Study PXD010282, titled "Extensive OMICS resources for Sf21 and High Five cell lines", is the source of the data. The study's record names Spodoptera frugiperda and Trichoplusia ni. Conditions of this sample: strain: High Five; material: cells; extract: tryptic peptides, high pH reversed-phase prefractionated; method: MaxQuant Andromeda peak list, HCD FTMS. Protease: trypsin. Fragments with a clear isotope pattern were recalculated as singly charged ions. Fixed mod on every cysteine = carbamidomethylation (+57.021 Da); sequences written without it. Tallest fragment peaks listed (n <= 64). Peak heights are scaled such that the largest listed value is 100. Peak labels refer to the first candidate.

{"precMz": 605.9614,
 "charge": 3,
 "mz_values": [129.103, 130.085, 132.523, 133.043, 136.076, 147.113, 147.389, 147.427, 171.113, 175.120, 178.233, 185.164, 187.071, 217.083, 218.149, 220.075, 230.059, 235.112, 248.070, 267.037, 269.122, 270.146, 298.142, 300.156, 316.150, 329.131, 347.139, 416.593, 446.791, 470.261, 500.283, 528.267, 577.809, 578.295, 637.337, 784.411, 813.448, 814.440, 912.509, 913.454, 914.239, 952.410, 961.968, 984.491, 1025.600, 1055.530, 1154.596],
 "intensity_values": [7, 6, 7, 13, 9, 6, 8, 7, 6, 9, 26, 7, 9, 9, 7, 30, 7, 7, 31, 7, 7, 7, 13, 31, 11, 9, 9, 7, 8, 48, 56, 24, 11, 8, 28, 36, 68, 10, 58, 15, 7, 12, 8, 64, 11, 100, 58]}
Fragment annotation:
mz,ion
133.043,a1+
171.113,internal VA
175.120,y1+
217.083,internal DT
220.075,a2+
230.059,b2-H2O+
248.070,b2+
298.142,internal VDT-H2O
316.150,internal VDT
329.131,b3-H2O+
347.139,b3+
500.283,y4+
528.267,y9++
637.337,y5+
784.411,y6+
913.454,y7+
984.491,y8+
1055.530,y9+
1154.596,y10+
Candidates: {"CSVDTVVAAEFHPLDR": "secure"}
Mods: only the fixed ones; Chemical formula: C78H122N22O26S; Monoisotopic mass: 1814.8621 Da; Precursor error: +0.1 ppm; Bonds covered: 10 of 15; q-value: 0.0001; Protein match: Echinoderm microtubule-associated protein-like 2 isoform X1 (LOC113495774, A0A7E5VQQ3); Location: 433-448; Order taken from the database: C1-S2, D4-V6, P13-D15